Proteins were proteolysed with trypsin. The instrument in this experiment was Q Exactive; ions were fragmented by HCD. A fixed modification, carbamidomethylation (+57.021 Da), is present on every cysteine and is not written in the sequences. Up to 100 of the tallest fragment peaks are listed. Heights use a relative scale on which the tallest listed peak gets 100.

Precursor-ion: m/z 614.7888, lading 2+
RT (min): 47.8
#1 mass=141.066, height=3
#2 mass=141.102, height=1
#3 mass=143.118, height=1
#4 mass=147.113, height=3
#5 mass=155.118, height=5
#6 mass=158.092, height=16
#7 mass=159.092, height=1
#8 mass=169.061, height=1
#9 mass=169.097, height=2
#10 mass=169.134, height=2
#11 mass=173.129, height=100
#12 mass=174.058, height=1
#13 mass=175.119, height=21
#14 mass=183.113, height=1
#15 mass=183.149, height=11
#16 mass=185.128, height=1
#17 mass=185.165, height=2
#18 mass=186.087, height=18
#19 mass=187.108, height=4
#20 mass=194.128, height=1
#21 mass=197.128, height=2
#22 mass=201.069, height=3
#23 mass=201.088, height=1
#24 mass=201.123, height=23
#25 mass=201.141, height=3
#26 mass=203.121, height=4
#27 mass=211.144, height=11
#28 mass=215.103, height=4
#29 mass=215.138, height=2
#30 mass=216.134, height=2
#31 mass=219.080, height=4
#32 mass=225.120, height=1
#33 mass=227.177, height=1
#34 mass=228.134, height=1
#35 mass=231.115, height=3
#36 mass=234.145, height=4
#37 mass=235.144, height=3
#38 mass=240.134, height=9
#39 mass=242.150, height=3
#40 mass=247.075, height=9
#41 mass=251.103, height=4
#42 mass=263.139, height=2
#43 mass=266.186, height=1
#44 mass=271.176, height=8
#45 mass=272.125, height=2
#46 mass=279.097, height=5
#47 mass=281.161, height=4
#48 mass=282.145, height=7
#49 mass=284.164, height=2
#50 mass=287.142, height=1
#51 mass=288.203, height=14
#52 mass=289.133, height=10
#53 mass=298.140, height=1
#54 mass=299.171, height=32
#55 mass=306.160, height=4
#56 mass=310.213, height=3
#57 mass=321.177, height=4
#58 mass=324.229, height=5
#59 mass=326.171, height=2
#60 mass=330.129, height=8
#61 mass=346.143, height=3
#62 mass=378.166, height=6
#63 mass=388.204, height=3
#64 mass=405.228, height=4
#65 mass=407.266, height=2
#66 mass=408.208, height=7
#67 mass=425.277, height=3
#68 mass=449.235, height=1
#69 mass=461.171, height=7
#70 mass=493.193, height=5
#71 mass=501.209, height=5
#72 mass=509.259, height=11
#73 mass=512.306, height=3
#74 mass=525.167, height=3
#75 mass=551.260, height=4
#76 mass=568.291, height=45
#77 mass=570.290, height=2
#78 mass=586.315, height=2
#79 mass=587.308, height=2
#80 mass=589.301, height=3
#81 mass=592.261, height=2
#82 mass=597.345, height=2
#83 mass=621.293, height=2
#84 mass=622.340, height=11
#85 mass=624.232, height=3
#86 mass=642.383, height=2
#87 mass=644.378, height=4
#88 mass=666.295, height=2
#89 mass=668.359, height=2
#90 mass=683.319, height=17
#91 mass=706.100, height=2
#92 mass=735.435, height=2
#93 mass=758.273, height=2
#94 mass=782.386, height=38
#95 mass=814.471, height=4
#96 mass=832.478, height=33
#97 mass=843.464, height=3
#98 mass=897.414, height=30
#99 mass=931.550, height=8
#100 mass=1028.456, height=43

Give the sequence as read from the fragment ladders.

Precursor m/z 614.7888, charge 2+, neutral mass 1227.563 Da.

y series, reading in from the C-terminus, initial value water plus a proton (19.018):
y1 175.119: +156.101 = R
y2 306.160: +131.041 = M
y3 405.228: +99.068 = V
y4 568.291: +163.063 = Y
y5 683.319: +115.028 = D
y6 782.386: +99.067 = V
y7 897.414: +115.028 = D
y8 1028.456: +131.042 = M
From the final y ion to the whole peptide (MH+): 200.11 = a gap consistent with L/I + S, or T + V

Sequence with mass gaps: <200.11>MDVDYVMR.

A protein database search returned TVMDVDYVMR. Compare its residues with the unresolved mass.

TV weighs 200.116, for the gap of 200.11.
The peptide's calculated mass is 1227.563 Da.

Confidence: 0.99
Ions assigned: 158.092 [y1-NH3], 173.129 [a2], 175.119 [y1], 183.113 [b2-H2O], 187.108 [DV-CO internal], 201.123 [b2], 203.121 [VM-CO internal], 215.103 [DV internal], 219.080 [MD-CO internal], 231.115 [VM internal], 235.144 [YV-CO internal], 247.075 [MD internal], 251.103 [DY-CO internal], 263.139 [YV internal], 279.097 [DY internal], 289.133 [y2-NH3], 306.160 [y2], 330.129 [DVD internal], 346.143 [VMD internal], 378.166 [VDY internal], 388.204 [y3-NH3], 405.228 [y3], 461.171 [MDVD internal], 493.193 [DVDY internal], 551.260 [y4-NH3], 568.291 [y4], 666.295 [y5-NH3], 683.319 [y5], 782.386 [y6], 897.414 [y7], 1028.456 [y8]